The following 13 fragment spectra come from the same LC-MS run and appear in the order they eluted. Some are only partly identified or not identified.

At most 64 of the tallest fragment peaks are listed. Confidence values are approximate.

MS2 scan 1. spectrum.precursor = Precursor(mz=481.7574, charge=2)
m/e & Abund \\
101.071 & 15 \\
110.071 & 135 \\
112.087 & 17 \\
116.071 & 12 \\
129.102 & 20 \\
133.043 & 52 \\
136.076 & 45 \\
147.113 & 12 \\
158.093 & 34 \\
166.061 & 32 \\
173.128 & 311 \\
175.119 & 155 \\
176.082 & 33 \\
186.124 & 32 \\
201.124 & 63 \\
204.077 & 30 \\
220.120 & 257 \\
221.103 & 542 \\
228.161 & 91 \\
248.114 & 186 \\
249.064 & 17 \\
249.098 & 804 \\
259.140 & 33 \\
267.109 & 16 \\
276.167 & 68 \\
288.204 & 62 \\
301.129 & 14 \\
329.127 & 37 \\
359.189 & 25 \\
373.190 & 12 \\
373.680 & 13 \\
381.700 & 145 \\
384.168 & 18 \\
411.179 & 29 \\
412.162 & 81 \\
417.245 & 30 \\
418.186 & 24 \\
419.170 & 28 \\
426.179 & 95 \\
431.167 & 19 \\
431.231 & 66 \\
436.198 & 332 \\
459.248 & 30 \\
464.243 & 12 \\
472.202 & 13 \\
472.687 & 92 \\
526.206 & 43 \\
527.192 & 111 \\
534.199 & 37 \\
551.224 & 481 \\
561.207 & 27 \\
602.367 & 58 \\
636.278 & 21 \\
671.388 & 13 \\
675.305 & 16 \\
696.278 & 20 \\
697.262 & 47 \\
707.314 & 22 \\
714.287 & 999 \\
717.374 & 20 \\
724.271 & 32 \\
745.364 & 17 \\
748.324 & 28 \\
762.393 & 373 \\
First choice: TVC[+57.0215]K[+57.0215]EIR (75%); another sequence or form (25%)
Peak annotations: y(5) at 762.393; a(2) at 173.128; y(1) at 175.119; y(5)^2+ at 381.700; y(6)^2+ at 431.231; b(2) at 201.124; y(2) at 288.204; y(4) at 602.367; imm C(cam) at 133.043; y(1)-NH3 at 158.093; y(3) at 417.245; imm R-NH3 at 112.087; y(5)-NH3 at 745.364; y(5)-NH3^2+ at 373.190

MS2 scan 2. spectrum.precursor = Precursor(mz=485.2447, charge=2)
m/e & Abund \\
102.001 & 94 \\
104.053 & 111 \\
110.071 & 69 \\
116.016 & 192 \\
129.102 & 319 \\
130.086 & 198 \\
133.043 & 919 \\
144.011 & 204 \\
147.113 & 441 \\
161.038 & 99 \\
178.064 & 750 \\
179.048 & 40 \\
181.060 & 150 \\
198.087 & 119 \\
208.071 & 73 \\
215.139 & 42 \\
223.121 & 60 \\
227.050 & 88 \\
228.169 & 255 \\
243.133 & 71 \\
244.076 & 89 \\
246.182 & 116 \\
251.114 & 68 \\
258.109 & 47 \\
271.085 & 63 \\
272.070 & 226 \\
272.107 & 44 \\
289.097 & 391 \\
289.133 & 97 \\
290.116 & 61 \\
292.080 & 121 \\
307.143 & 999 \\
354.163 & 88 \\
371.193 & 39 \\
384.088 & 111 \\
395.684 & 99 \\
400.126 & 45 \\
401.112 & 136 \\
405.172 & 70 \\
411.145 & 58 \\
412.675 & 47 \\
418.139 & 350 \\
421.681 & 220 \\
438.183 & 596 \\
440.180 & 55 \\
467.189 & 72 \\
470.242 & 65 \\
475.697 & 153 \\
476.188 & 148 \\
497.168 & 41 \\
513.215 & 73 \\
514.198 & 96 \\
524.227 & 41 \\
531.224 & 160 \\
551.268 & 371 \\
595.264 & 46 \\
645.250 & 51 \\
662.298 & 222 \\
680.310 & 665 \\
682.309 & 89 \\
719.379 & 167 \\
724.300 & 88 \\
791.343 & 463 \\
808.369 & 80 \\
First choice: [+26.0157]-SHC[+57.0215]IAEVK (35%); another sequence or form (65%)
Peak annotations: imm C(cam) at 133.043; y(1) at 147.113; y(1)-H2O at 129.102; y(2)-H2O at 228.169; y(1)-NH3 at 130.086; y(6) at 719.379; y(2) at 246.182; b(5)-H2O^2+ at 289.133; b(6) at 724.300; imm H at 110.071; b(2) at 251.114; a(2) at 223.121; b(3) at 411.145; b(5) at 595.264; b(4) at 524.227

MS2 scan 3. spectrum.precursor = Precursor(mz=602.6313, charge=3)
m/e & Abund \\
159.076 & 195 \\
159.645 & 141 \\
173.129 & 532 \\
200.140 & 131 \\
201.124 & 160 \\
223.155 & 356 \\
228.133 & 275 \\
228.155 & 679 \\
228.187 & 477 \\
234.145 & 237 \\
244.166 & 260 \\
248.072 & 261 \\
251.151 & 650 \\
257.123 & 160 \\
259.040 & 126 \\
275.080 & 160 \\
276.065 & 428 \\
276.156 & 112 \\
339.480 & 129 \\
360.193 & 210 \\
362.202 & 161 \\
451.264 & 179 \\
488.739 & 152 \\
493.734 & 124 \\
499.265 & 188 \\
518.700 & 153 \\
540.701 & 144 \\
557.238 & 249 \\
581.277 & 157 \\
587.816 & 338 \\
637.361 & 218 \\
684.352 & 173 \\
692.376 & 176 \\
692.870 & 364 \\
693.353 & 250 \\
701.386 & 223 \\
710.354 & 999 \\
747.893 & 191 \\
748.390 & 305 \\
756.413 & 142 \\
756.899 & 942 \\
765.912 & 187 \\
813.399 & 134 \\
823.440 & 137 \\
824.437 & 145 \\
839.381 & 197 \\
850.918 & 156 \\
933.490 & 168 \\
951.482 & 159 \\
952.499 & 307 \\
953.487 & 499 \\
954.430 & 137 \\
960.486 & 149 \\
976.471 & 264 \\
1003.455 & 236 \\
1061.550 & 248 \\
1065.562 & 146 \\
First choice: DC[+57.0215]QQVLTHLPNHQSK isolated at M+1 (99%)
Elemental formula: C75H121N25O25S
Peak annotations: y(6) at 710.354; y(13)-NH3^2+ at 756.899; b(2) at 276.065; y(12)-NH3^2+ at 692.870; y(10)^2+ at 587.816; a(2) at 248.072; y(9) at 1061.550; y(2) at 234.145; y(12)^2+ at 701.386; y(11)^2+ at 637.361; y(4) at 499.265; internal VLTH at 451.264; y(12)-H2O^2+ at 692.376; y(3) at 362.202; y(8) at 960.486; y(7) M+1 at 824.437; y(13)-H2O^2+ at 756.413; y(7) at 823.440

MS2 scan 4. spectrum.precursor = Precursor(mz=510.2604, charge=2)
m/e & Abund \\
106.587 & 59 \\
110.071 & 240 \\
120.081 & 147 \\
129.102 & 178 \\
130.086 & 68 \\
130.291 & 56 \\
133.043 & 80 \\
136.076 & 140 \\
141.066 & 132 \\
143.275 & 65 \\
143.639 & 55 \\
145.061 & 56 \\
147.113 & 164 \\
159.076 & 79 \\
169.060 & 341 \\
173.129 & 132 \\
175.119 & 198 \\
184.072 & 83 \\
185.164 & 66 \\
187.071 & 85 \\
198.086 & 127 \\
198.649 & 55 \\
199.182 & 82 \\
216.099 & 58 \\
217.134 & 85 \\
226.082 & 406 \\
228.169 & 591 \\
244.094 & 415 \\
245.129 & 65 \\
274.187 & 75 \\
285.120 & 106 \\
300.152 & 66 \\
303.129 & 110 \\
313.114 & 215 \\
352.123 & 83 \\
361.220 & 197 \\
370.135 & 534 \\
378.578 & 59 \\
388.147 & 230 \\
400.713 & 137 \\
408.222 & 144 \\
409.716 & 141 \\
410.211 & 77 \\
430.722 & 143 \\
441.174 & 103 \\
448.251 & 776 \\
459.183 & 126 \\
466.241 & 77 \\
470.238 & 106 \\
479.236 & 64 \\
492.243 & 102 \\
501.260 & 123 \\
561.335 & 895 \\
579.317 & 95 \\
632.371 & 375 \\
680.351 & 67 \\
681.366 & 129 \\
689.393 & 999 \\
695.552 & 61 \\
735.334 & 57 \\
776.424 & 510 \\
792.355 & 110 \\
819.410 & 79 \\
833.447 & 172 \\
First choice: [+27.9949]-GTGSGALSSVR (90%)
Elemental formula: C40H70N14O17
Peak annotations: y(7) at 689.393; y(5) at 561.335; y(4) at 448.251; b(5)-H2O at 370.135; y(8) at 776.424; b(3) at 244.094; b(3)-H2O at 226.082; y(6) at 632.371; b(2)-H2O at 169.060; b(5) at 388.147; b(4)-H2O at 313.114; y(1) at 175.119; y(3) at 361.220; y(9) at 833.447; y(9)-H2O^2+ at 408.222; b(6) at 459.183; parent-H2O^2+ at 501.260; internal TGSG at 303.129; b(6)-H2O at 441.174; b(2) at 187.071; a(2) at 159.076; y(2) at 274.187; a(3) at 216.099; internal GS at 145.061

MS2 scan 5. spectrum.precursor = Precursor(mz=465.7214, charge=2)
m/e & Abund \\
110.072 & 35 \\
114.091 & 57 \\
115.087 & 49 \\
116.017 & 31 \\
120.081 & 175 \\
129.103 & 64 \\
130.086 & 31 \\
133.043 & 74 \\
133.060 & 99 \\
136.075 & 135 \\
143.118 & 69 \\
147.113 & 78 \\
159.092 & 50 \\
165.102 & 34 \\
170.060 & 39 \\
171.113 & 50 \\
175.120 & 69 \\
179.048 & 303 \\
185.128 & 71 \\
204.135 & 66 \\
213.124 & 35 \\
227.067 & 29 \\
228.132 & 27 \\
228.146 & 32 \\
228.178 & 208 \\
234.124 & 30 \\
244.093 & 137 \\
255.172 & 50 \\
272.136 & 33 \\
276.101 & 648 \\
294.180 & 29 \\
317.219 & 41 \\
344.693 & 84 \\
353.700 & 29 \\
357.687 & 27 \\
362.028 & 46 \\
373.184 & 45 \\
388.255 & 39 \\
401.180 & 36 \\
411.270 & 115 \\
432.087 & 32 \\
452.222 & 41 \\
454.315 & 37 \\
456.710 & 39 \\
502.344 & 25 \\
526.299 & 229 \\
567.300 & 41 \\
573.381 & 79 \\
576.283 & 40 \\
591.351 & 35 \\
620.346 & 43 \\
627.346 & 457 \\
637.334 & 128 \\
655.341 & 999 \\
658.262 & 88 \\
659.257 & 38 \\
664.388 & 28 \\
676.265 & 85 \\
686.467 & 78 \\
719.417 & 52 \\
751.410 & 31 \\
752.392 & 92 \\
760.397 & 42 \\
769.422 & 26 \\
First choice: [+27.9949]-IIRDEPC[+57.0215] (75%); another sequence or form (25%)
Peak annotations: b(5) at 655.341; y(2) at 276.101; a(5) at 627.346; y(1) at 179.048; b(4) at 526.299; b(5)-H2O at 637.334; b(3) at 411.270; b(6) at 752.392; y(5)-H2O at 658.262; y(5) at 676.265; imm C(cam) at 133.043; a(1) at 114.091; b(2) at 255.172; parent-H2O^2+ at 456.710; internal RDE at 401.180; internal RD at 272.136

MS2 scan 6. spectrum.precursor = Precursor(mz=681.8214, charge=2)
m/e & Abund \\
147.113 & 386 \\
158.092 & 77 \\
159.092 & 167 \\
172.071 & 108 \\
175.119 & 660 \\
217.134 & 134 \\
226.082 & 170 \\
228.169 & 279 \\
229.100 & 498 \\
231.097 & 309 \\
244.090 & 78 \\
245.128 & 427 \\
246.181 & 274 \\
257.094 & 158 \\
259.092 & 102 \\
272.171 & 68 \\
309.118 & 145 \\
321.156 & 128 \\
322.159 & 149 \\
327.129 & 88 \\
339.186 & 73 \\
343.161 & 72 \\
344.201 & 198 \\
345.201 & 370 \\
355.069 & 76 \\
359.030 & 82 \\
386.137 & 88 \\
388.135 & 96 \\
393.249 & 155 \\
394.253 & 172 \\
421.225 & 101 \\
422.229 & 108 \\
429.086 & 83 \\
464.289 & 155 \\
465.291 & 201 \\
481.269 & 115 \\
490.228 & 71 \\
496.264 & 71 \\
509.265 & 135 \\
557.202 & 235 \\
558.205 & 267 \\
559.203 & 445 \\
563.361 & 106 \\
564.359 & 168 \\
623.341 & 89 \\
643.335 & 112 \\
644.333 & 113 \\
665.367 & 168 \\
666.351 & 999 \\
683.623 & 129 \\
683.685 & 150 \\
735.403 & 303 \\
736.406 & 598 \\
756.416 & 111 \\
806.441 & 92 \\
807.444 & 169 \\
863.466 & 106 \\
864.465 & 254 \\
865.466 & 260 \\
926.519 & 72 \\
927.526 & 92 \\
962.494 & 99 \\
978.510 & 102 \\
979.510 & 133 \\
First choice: C[+39.9949]LENGAGDVAFVK (75%); another sequence or form (25%)
Peak annotations: a(2) at 229.100; y(1) at 147.113; y(7) at 735.403; y(2)-H2O at 228.169; y(2) at 246.181; b(5) at 557.202; b(2) at 257.094; y(4) at 464.289; y(3) at 393.249; y(9) at 863.466; y(8) at 806.441; b(3) at 386.137; internal AGDV at 343.161

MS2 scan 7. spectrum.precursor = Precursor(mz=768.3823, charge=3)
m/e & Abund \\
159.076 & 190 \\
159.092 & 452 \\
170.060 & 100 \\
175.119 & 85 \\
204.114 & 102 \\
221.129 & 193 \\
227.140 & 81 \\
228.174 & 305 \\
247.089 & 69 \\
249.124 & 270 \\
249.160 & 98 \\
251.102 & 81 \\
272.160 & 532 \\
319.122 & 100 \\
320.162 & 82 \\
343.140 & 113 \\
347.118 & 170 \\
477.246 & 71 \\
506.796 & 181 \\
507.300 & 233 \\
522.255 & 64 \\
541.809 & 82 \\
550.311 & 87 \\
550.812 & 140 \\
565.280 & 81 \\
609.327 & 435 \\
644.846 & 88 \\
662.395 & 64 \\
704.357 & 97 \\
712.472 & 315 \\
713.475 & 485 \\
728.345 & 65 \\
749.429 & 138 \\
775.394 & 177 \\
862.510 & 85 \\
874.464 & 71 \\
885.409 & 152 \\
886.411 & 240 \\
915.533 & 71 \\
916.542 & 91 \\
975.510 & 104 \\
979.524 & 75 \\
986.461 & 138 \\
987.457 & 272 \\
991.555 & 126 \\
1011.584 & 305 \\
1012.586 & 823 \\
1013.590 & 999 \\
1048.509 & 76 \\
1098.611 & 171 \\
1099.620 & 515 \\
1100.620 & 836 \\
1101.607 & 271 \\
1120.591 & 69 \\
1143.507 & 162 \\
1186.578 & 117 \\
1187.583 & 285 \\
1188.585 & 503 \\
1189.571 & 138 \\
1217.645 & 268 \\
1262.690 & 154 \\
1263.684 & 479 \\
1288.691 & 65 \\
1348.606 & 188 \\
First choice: FVAHVC[+57.0215]DWGALATVATEEAVR isolated at M+1 (85%); another sequence or form (15%)
Elemental formula: C102H156N28O31S
Peak annotations: imm W at 159.092; y(7) at 775.394; b(10) at 1143.507; y(9) at 975.510; y(6) at 704.357; y(1) at 175.119; y(8) at 874.464

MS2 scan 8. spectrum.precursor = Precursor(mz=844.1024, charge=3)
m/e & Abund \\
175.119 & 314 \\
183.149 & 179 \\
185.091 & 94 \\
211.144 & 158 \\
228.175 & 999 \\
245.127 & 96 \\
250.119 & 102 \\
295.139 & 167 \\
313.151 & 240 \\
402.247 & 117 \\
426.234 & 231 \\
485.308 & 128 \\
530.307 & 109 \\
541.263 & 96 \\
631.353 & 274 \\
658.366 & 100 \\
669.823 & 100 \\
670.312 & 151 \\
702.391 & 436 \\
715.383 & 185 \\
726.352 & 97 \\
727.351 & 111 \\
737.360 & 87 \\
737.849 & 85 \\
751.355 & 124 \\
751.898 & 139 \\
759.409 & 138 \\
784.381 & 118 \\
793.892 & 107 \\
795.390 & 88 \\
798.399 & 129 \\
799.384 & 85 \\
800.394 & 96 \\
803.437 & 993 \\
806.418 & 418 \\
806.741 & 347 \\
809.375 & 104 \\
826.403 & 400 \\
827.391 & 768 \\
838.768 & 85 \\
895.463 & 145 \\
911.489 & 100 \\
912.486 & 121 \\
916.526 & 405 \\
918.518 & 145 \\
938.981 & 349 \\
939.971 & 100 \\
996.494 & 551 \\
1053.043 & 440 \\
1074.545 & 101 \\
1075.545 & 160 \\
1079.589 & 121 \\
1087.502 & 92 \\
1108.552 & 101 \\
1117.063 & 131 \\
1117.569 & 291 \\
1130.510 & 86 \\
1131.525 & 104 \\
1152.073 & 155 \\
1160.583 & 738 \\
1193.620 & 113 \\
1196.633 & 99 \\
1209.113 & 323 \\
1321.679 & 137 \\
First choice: unassigned

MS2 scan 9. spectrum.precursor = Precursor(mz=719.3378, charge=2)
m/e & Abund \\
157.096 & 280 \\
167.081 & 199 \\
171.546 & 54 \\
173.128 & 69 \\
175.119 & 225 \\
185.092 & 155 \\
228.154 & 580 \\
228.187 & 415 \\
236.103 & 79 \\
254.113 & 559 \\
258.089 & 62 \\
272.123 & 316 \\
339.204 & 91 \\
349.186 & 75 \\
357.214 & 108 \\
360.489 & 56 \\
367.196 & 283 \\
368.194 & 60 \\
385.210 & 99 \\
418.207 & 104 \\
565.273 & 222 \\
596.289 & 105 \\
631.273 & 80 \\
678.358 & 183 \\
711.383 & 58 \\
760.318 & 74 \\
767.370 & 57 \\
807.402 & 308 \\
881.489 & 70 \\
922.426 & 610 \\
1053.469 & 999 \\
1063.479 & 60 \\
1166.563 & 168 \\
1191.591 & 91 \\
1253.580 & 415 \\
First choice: [+26.0157]-ASSIMDELFQDR (85%); another sequence or form (15%)
Peak annotations: y(8) at 1053.469; y(7) at 922.426; b(3)-H2O at 254.113; y(10) at 1253.580; b(3) at 272.123; y(6) at 807.402; b(4)-H2O at 367.196; a(2) at 157.096; y(1) at 175.119; y(4) at 565.273; b(2)-H2O at 167.081; y(5) at 678.358; y(9) at 1166.563; b(2) at 185.092; a(4) at 357.214; y(3) at 418.207; b(4) at 385.210; b(6) at 631.273; b(7) at 760.318

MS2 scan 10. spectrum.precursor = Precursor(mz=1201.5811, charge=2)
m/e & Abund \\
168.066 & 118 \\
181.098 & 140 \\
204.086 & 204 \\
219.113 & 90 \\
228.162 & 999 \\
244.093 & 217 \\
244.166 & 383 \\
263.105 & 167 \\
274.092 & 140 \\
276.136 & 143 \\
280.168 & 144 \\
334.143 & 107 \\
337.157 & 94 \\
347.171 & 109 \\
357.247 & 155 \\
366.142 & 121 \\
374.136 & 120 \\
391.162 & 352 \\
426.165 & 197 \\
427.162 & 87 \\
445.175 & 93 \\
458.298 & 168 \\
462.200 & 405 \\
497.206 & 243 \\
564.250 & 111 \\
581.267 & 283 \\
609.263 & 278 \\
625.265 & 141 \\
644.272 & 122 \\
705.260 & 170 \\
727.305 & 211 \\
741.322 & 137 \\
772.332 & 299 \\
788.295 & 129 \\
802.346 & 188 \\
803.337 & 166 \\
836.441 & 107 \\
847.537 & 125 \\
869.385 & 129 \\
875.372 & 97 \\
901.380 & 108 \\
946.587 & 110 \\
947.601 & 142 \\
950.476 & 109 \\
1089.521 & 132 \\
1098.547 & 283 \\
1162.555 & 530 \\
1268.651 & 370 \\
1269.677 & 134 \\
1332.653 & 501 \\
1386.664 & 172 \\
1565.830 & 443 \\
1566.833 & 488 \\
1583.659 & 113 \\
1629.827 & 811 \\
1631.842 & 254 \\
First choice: AFQDFYPTVGLPDDMM[+15.9949]VTLPK isolated at M+1 (55%); AFQDFYPTVGLPDDM[+15.9949]MVTLPK isolated at M+1 (45%)
The peaks do not settle the modification site.
Peak annotations (top candidate): y(15) at 1629.827; y(10) at 1162.555; y(12) at 1332.653; y(15)-CH4SO M+1 at 1566.833; y(15)-CH4SO at 1565.830; b(4) at 462.200; y(2) at 244.166; y(12)-CH4SO at 1268.651; internal FQD at 391.162; b(6) at 772.332; y(10)-CH4SO at 1098.547; b(5) at 609.263; internal DFY at 426.165; internal PDDMM[+15.9949]V at 705.260; y(4) at 458.298; y(3) at 357.247; b(7) at 869.385; b(3) at 347.171; y(8) at 950.476; b(4)-NH3 at 445.175; b(2) at 219.113

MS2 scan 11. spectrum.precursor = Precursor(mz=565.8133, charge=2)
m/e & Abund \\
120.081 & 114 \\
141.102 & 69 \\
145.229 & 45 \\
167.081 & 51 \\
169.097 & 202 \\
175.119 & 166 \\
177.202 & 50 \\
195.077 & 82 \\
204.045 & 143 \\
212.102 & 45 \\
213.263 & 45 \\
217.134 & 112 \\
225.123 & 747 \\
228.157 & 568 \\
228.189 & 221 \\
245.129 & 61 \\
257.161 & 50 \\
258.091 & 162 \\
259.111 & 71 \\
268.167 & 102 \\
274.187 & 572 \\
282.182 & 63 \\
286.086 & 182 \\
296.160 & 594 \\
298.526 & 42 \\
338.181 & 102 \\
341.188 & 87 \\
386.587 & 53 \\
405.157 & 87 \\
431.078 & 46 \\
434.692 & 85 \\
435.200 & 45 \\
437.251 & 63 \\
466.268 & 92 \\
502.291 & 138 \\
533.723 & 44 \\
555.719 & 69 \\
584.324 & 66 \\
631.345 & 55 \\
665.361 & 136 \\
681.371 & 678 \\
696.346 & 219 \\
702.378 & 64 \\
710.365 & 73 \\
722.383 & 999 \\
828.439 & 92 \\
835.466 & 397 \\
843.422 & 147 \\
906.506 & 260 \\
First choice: [+27.9949]-VPALGYLDVR (85%); another sequence or form (15%)
Elemental formula: C52H83N13O15
Peak annotations: y(6) at 722.383; b(2) at 225.123; b(3) at 296.160; y(2) at 274.187; y(7) at 835.466; y(8) at 906.506; internal PA at 169.097; y(1) at 175.119; y(5) at 665.361; a(3) at 268.167; b(5) at 466.268; internal PA-CO at 141.102; internal PAL at 282.182; y(2)-NH3 at 257.161

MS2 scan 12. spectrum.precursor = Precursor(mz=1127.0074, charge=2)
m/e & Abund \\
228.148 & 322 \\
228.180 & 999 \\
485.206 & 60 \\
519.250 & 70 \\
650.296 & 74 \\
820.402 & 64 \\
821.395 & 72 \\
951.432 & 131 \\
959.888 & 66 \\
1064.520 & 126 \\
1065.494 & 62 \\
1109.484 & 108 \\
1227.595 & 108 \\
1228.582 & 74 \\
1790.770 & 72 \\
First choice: LDYAGSDMTAYLMGLMNNSGK isolated at M+1 (90%)
Elemental formula: C95H150N24O33S3
Peak annotations: y(9) at 951.432; y(10) at 1064.520; y(11) at 1227.595; y(6) at 650.296; y(5) at 519.250; y(8) at 820.402

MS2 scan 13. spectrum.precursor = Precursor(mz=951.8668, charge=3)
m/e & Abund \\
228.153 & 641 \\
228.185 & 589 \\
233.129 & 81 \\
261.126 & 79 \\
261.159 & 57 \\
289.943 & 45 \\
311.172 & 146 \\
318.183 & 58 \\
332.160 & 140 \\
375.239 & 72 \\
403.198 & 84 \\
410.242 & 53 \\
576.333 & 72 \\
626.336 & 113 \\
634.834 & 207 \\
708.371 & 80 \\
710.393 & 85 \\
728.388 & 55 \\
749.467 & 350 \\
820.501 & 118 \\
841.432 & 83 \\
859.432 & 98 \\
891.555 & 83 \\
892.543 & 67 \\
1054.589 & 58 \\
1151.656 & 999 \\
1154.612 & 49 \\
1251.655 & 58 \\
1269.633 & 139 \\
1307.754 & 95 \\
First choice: QATVLGSAM[+15.9949]PVNVFLGVPYAAPPLGPLR isolated at M+2 (45%); QATVLGSAMP[+15.9949]VNVFLGVPYAAPPLGPLR isolated at M+2 (40%); another sequence or form (15%)
The peaks do not settle the modification site.
Peak annotations (top candidate): y(11) at 1151.656; y(7) at 749.467; internal PVN at 311.172; internal PYA at 332.160; y(8) at 820.501; y(13) at 1307.754; b(8)-H2O at 710.393; internal PYAA at 403.198; y(9) at 891.555; internal PY-CO at 233.129; internal PY at 261.126; y(7)^2+ at 375.239; y(11)^2+ at 576.333; y(10) at 1054.589; internal FLG at 318.183; internal FL at 261.159; b(8) at 728.388; internal PVNV at 410.242

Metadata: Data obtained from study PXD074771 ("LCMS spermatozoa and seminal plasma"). The origin of the sample is Equus caballus. Protein digestion was performed with trypsin. Measured on Q Exactive HF (HCD).